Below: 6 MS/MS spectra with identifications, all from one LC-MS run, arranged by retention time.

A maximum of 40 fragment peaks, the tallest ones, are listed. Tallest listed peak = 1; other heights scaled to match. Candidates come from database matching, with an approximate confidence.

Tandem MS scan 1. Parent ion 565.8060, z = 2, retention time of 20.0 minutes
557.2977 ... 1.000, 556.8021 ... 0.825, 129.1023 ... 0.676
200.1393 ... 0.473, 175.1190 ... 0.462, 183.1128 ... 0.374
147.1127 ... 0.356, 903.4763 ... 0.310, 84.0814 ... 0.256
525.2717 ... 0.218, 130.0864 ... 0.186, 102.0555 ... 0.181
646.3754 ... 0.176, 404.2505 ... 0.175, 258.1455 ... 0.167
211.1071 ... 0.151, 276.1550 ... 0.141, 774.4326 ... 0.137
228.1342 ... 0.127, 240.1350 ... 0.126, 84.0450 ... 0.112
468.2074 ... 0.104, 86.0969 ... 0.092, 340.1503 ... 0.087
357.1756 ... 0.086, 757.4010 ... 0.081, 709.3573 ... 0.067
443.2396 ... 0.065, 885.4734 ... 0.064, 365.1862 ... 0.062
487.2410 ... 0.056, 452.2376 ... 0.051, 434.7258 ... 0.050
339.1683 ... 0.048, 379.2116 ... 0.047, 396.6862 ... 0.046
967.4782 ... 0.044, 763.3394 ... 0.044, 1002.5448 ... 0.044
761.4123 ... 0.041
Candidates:
#1 QVEQLEKEK - 99%
Chemical formula: C48H83N13O18; Calculated mass: 1129.5979 Da; Share of listed intensity explained: 81%; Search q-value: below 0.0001; Observed mass: 1129.597 Da
Identified fragments:
557.2977 ... 1.000 = parent-NH3++, 556.8021 ... 0.825 = parent-H2O++, 129.1023 ... 0.676 = y1-H2O
200.1393 ... 0.473 = a2, 175.1190 ... 0.462 = ?, 183.1128 ... 0.374 = ?
147.1127 ... 0.356 = y1, 903.4763 ... 0.310 = y7, 84.0814 ... 0.256 = imm K-NH3
525.2717 ... 0.218 = ?, 130.0864 ... 0.186 = y1-NH3, 102.0555 ... 0.181 = imm E
646.3754 ... 0.176 = y5, 404.2505 ... 0.175 = y3, 258.1455 ... 0.167 = y2-H2O
211.1071 ... 0.151 = b2-NH3, 276.1550 ... 0.141 = y2, 774.4326 ... 0.137 = y6
228.1342 ... 0.127 = b2, 240.1350 ... 0.126 = ?, 84.0450 ... 0.112 = imm E-H2O
468.2074 ... 0.104 = b4-NH3, 86.0969 ... 0.092 = imm L/I, 340.1503 ... 0.087 = b3-NH3
357.1756 ... 0.086 = b3, 757.4010 ... 0.081 = y6-NH3, 709.3573 ... 0.067 = b6-H2O
443.2396 ... 0.065 = y7-H2O++, 885.4734 ... 0.064 = y7-H2O, 365.1862 ... 0.062 = ?
487.2410 ... 0.056 = ?, 452.2376 ... 0.051 = y7++, 434.7258 ... 0.050 = ?
339.1683 ... 0.048 = b3-H2O, 379.2116 ... 0.047 = y6-NH3++, 396.6862 ... 0.046 = ?
967.4782 ... 0.044 = b8-NH3, 763.3394 ... 0.044 = ?, 1002.5448 ... 0.044 = y8
761.4123 ... 0.041 = ?

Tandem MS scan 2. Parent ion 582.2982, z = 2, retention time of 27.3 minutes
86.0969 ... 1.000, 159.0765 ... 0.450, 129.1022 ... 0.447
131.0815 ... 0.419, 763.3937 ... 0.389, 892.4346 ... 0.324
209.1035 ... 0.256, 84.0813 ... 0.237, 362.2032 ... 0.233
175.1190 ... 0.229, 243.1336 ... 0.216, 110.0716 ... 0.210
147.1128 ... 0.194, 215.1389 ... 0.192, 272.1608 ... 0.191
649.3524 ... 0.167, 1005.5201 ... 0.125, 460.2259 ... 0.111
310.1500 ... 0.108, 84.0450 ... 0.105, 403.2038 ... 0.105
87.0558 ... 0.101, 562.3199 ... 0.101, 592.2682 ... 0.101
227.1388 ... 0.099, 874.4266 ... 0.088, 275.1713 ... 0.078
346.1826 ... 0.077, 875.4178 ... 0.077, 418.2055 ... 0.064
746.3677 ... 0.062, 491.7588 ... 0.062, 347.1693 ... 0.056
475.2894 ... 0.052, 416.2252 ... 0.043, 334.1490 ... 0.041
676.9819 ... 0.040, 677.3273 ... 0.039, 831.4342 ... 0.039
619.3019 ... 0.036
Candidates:
#1 SALENSSLSQK - 99%
Chemical formula: C47H82N14O20; Calculated mass: 1162.5830 Da; Share of listed intensity explained: 75%; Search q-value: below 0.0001; Observed mass: 1162.582 Da
Identified fragments:
86.0969 ... 1.000 = imm L/I, 159.0765 ... 0.450 = b2, 129.1022 ... 0.447 = y1-H2O
131.0815 ... 0.419 = a2, 763.3937 ... 0.389 = y7, 892.4346 ... 0.324 = y8
209.1035 ... 0.256 = ?, 84.0813 ... 0.237 = imm K-NH3, 362.2032 ... 0.233 = y3
175.1190 ... 0.229 = ?, 243.1336 ... 0.216 = internal LE, 110.0716 ... 0.210 = ?
147.1128 ... 0.194 = y1, 215.1389 ... 0.192 = internal LE-CO, 272.1608 ... 0.191 = b3
649.3524 ... 0.167 = y6, 1005.5201 ... 0.125 = y9, 460.2259 ... 0.111 = ?
310.1500 ... 0.108 = ?, 84.0450 ... 0.105 = imm E-H2O, 403.2038 ... 0.105 = ?
87.0558 ... 0.101 = imm N, 562.3199 ... 0.101 = y5, 592.2682 ... 0.101 = ?
227.1388 ... 0.099 = ?, 874.4266 ... 0.088 = y8-H2O, 275.1713 ... 0.078 = y2
346.1826 ... 0.077 = ?, 875.4178 ... 0.077 = y8-NH3, 418.2055 ... 0.064 = ?
746.3677 ... 0.062 = y7-NH3, 491.7588 ... 0.062 = ?, 347.1693 ... 0.056 = ?
475.2894 ... 0.052 = y4, 416.2252 ... 0.043 = ?, 334.1490 ... 0.041 = ?
676.9819 ... 0.040 = ?, 677.3273 ... 0.039 = ?, 831.4342 ... 0.039 = ?
619.3019 ... 0.036 = ?

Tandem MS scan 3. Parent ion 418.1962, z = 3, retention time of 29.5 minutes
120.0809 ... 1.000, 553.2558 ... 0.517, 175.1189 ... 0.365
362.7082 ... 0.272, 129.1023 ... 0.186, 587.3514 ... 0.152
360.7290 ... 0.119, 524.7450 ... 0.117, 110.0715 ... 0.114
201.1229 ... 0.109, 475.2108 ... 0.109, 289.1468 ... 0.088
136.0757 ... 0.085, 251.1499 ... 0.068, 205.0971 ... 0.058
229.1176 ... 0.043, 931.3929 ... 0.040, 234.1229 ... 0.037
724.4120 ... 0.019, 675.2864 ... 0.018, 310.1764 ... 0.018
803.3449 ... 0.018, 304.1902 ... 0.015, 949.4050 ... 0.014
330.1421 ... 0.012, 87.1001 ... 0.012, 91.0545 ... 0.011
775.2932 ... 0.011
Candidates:
#1 FGVEQDRMDR - 99%
Chemical formula: C51H81N17O18S; Calculated mass: 1251.5666 Da; Share of listed intensity explained: 67%; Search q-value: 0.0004; Observed mass: 1251.567 Da
Identified fragments:
120.0809 ... 1.000 = imm F, 553.2558 ... 0.517 = y9++, 175.1189 ... 0.365 = y1
362.7082 ... 0.272 = ?, 129.1023 ... 0.186 = ?, 587.3514 ... 0.152 = ?
360.7290 ... 0.119 = ?, 524.7450 ... 0.117 = y8++, 110.0715 ... 0.114 = ?
201.1229 ... 0.109 = internal VE-CO, 475.2108 ... 0.109 = y7++, 289.1468 ... 0.088 = y4++
136.0757 ... 0.085 = ?, 251.1499 ... 0.068 = ?, 205.0971 ... 0.058 = b2
229.1176 ... 0.043 = internal VE, 931.3929 ... 0.040 = ?, 234.1229 ... 0.037 = ?
724.4120 ... 0.019 = ?, 675.2864 ... 0.018 = y5-NH3, 310.1764 ... 0.018 = ?
803.3449 ... 0.018 = y6-NH3, 304.1902 ... 0.015 = ?, 949.4050 ... 0.014 = ?
330.1421 ... 0.012 = ?, 87.1001 ... 0.012 = ?, 91.0545 ... 0.011 = ?
775.2932 ... 0.011 = ?

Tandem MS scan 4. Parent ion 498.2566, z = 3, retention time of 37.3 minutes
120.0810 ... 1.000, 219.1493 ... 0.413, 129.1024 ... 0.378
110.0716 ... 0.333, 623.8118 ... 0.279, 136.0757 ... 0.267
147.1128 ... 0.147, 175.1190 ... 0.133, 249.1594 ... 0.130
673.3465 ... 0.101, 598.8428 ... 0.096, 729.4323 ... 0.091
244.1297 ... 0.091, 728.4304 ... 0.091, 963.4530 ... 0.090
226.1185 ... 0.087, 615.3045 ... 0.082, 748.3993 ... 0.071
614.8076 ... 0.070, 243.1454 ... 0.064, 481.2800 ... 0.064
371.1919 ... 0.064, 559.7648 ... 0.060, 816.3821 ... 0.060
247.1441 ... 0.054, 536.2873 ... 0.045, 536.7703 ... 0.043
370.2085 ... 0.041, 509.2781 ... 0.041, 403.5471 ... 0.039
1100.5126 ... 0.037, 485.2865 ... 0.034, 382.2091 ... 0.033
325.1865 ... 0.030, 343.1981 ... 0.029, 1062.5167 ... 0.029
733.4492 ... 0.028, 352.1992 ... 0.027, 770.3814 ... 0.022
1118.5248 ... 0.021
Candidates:
#1 FVNDTLRSEFHK - 90%
Chemical formula: C67H101N19O20; Calculated mass: 1491.7470 Da; Share of listed intensity explained: 61%; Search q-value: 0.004; Observed mass: 1491.748 Da
Identified fragments:
120.0810 ... 1.000 = imm F, 219.1493 ... 0.413 = a2, 129.1024 ... 0.378 = y1-H2O
110.0716 ... 0.333 = imm H, 623.8118 ... 0.279 = y10++, 136.0757 ... 0.267 = ?
147.1128 ... 0.147 = y1, 175.1190 ... 0.133 = ?, 249.1594 ... 0.130 = ?
673.3465 ... 0.101 = y11++, 598.8428 ... 0.096 = ?, 729.4323 ... 0.091 = ?
244.1297 ... 0.091 = ?, 728.4304 ... 0.091 = ?, 963.4530 ... 0.090 = ?
226.1185 ... 0.087 = ?, 615.3045 ... 0.082 = y10-NH3++, 748.3993 ... 0.071 = ?
614.8076 ... 0.070 = y10-H2O++, 243.1454 ... 0.064 = ?, 481.2800 ... 0.064 = ?
371.1919 ... 0.064 = ?, 559.7648 ... 0.060 = ?, 816.3821 ... 0.060 = ?
247.1441 ... 0.054 = b2, 536.2873 ... 0.045 = ?, 536.7703 ... 0.043 = ?
370.2085 ... 0.041 = ?, 509.2781 ... 0.041 = y8++, 403.5471 ... 0.039 = ?
1100.5126 ... 0.037 = ?, 485.2865 ... 0.034 = ?, 382.2091 ... 0.033 = ?
325.1865 ... 0.030 = ?, 343.1981 ... 0.029 = ?, 1062.5167 ... 0.029 = b9
733.4492 ... 0.028 = ?, 352.1992 ... 0.027 = ?, 770.3814 ... 0.022 = ?
1118.5248 ... 0.021 = ?

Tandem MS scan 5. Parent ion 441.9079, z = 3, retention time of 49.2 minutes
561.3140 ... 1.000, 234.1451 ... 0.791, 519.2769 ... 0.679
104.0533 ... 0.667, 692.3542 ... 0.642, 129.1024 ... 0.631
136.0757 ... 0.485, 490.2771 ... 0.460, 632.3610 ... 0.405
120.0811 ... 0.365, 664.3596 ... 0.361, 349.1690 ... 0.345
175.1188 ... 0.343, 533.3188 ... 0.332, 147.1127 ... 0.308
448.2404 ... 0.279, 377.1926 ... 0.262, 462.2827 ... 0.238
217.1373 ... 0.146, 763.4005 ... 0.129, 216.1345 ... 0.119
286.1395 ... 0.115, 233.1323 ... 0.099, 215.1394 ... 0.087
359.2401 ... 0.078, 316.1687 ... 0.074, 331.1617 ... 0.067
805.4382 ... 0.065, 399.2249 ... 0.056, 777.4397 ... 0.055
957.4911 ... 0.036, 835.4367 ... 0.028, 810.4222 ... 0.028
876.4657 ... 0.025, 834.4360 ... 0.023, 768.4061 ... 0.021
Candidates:
#1 RGYIAMLAVDSK - 99%
Chemical formula: C58H98N16O17S; Calculated mass: 1322.7017 Da; Share of listed intensity explained: 87%; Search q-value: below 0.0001; Observed mass: 1322.702 Da
Identified fragments:
561.3140 ... 1.000 = b5, 234.1451 ... 0.791 = y2, 519.2769 ... 0.679 = y5
104.0533 ... 0.667 = imm M, 692.3542 ... 0.642 = b6, 129.1024 ... 0.631 = y1-H2O
136.0757 ... 0.485 = imm Y, 490.2771 ... 0.460 = b4, 632.3610 ... 0.405 = y6
120.0811 ... 0.365 = ?, 664.3596 ... 0.361 = a6, 349.1690 ... 0.345 = y3
175.1188 ... 0.343 = ?, 533.3188 ... 0.332 = a5, 147.1127 ... 0.308 = y1
448.2404 ... 0.279 = y4, 377.1926 ... 0.262 = b3, 462.2827 ... 0.238 = a4
217.1373 ... 0.146 = ?, 763.4005 ... 0.129 = y7, 216.1345 ... 0.119 = y2-H2O
286.1395 ... 0.115 = internal AVD, 233.1323 ... 0.099 = ?, 215.1394 ... 0.087 = ?
359.2401 ... 0.078 = ?, 316.1687 ... 0.074 = internal IAM, 331.1617 ... 0.067 = y3-H2O
805.4382 ... 0.065 = b7, 399.2249 ... 0.056 = internal LAVD, 777.4397 ... 0.055 = a7
957.4911 ... 0.036 = ?, 835.4367 ... 0.028 = ?, 810.4222 ... 0.028 = ?
876.4657 ... 0.025 = ?, 834.4360 ... 0.023 = y8, 768.4061 ... 0.021 = ?

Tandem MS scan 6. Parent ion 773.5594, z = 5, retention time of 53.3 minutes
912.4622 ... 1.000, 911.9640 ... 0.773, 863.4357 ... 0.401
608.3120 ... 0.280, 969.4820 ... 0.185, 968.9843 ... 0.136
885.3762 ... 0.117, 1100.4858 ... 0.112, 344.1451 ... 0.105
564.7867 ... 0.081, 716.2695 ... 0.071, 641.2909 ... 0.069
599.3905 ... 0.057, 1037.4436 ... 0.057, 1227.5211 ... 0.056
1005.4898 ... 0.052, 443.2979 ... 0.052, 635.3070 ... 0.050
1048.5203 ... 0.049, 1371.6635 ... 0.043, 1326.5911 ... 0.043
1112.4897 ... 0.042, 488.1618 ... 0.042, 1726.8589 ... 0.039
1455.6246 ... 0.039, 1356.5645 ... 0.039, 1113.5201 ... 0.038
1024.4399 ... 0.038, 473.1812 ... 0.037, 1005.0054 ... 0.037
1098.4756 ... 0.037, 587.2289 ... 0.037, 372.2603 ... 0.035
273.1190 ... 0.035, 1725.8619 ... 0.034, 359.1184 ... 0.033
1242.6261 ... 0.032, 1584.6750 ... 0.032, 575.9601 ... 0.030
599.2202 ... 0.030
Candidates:
#1 DLDENEVERPEEENASANPPSGIEEEAAENGVAKPK - 90%
Chemical formula: C159H251N45O67; Calculated mass: 3862.7617 Da; Share of listed intensity explained: 84%; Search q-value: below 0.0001; Observed mass: 3862.761 Da
Identified fragments:
912.4622 ... 1.000 = y18++ M+1, 911.9640 ... 0.773 = y18++, 863.4357 ... 0.401 = y17++
608.3120 ... 0.280 = y18+++, 969.4820 ... 0.185 = y19++ M+1, 968.9843 ... 0.136 = y19++
885.3762 ... 0.117 = b15++, 1100.4858 ... 0.112 = b9, 344.1451 ... 0.105 = b3
564.7867 ... 0.081 = ?, 716.2695 ... 0.071 = b6, 641.2909 ... 0.069 = ?
599.3905 ... 0.057 = y6, 1037.4436 ... 0.057 = ?, 1227.5211 ... 0.056 = ?
1005.4898 ... 0.052 = ?, 443.2979 ... 0.052 = y4, 635.3070 ... 0.050 = ?
1048.5203 ... 0.049 = ?, 1371.6635 ... 0.043 = y13, 1326.5911 ... 0.043 = b11
1112.4897 ... 0.042 = ?, 488.1618 ... 0.042 = internal DENE, 1726.8589 ... 0.039 = y17 M+1
1455.6246 ... 0.039 = b12, 1356.5645 ... 0.039 = ?, 1113.5201 ... 0.038 = ?
1024.4399 ... 0.038 = ?, 473.1812 ... 0.037 = ?, 1005.0054 ... 0.037 = ?
1098.4756 ... 0.037 = ?, 587.2289 ... 0.037 = b5, 372.2603 ... 0.035 = y3
273.1190 ... 0.035 = internal NAS, 1725.8619 ... 0.034 = y17, 359.1184 ... 0.033 = internal DEN
1242.6261 ... 0.032 = y12, 1584.6750 ... 0.032 = b13, 575.9601 ... 0.030 = y17+++
599.2202 ... 0.030 = ?

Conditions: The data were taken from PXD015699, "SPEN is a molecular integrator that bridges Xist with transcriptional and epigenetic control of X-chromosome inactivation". Biological source: Mus musculus. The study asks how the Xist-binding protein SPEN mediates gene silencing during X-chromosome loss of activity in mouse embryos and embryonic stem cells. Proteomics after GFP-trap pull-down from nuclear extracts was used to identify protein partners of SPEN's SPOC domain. Cleavage enzyme: trypsin. The mass spectrometer used was Q Exactive HF-X, with HCD as the fragmentation method.